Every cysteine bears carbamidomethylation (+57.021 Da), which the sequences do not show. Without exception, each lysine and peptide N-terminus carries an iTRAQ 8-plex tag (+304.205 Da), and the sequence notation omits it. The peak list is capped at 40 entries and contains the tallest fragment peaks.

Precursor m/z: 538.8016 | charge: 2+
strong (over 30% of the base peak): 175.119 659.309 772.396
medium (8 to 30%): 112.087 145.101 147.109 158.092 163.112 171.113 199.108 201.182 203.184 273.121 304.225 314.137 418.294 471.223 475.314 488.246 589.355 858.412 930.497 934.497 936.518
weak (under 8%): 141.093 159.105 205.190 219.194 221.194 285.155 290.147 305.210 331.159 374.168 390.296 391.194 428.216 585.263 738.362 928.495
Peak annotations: {"y1": 175.119, "y2": 290.147, "y3": 391.194, "y4": 488.246, "y6": 659.309, "b1": 418.294, "b2": 475.314, "b3": 589.355, "y1-NH3": 158.092, "y2-NH3": 273.121, "y3-NH3": 374.168, "y4-NH3": 471.223, "y5-NH3": 585.263, "a1": 390.296, "internal PT-CO": 171.113, "internal PT": 199.108, "Imm-R-NH3": 112.087, "cleaved tag": 305.210}
Putative peptide: LGNPTDR [99%]
Modified residues: only the fixed ones | Mass error: -3.9 ppm | Precursor neutral mass: 1075.589 Da

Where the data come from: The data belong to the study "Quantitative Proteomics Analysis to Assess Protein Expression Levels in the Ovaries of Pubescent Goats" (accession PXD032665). The sample was prepared from Capra hircus. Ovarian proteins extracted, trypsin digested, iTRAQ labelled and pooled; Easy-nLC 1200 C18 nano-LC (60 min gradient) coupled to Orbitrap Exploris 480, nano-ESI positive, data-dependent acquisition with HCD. Conditions of this sample: strain: Anhui white goat; material: ovary; itraq mix: prepubertal and pubertal ovaries. Enzyme: trypsin.